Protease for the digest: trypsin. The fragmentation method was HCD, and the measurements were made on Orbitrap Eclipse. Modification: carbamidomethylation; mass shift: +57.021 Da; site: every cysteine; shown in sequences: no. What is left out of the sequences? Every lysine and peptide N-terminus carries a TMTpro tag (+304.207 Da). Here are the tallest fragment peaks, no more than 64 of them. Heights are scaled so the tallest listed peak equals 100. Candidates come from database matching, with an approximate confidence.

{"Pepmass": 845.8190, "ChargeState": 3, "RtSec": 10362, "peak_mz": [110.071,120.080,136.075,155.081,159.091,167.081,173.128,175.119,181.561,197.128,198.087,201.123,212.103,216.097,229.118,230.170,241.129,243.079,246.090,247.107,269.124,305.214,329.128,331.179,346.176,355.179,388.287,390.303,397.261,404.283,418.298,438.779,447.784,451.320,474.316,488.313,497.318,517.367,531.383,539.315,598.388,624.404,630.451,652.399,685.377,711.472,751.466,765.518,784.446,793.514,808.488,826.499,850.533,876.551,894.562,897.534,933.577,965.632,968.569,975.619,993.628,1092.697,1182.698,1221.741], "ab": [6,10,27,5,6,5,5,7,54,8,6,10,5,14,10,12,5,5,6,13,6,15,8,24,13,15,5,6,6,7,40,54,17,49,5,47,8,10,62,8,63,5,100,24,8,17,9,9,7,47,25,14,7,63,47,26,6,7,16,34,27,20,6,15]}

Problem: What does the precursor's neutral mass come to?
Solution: (m/z − 1.00728) × 3 = 2534.435 Da.

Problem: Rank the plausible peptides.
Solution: LIVYTVVEMNTAADIFK (99%)

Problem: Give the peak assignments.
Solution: 451.32 (y1) | 598.39 (y2) | 711.47 (y3) | 826.50 (y4) | 897.53 (y5) | 968.57 (y6) | 418.30 (b1) | 531.38 (b2) | 630.45 (b3) | 793.51 (b4) | 894.56 (b5) | 993.63 (b6) | 1092.70 (b7) | 1221.74 (b8) | 808.49 (y4-H2O) | 876.55 (b5-H2O) | 975.62 (b6-H2O) | 390.30 (a1) | 765.52 (a4) | 965.63 (a6) | 173.13 (internal TV-CO) | 198.09 (internal NT-H2O) | 201.12 (internal TV) | 216.10 (internal NT) | 229.12 (internal VE) | 246.09 (internal MN) | 120.08 (immonium F) | 136.08 (immonium Y) | 305.21 (whole tag)